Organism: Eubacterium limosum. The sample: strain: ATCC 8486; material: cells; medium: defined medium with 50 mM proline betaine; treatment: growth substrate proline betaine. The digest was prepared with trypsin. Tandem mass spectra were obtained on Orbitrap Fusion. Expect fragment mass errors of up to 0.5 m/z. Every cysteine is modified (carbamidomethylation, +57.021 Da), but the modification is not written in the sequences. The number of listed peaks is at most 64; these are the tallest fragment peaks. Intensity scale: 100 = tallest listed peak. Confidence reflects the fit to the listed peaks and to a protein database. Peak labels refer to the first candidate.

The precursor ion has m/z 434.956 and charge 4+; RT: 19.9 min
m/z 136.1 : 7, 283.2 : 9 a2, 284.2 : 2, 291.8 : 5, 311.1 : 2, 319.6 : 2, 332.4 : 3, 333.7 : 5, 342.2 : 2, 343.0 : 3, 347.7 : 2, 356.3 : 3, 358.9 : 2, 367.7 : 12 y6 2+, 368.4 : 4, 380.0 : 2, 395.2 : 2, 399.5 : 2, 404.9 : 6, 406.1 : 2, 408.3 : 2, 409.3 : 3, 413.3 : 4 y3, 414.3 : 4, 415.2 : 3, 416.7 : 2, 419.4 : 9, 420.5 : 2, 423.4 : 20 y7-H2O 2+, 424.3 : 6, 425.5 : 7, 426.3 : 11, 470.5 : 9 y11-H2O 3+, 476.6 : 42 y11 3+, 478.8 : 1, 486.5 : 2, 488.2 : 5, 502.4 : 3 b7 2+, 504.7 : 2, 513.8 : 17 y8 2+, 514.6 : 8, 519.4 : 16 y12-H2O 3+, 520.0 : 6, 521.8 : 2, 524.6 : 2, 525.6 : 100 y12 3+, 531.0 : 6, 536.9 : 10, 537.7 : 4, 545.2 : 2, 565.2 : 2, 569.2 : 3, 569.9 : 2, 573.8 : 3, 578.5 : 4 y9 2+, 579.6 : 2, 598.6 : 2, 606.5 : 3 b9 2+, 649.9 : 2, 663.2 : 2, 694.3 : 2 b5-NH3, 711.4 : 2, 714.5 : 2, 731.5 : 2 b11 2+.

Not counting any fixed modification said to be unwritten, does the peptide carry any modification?
No.

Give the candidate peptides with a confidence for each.
YFRDEYEAHIHEK
Assignment confidence: 99%

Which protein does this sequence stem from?
NADH dehydrogenase (B2M23_16040, A0AAC9W4I4), residues 514 to 526 (other genes whose proteins hold it: 2).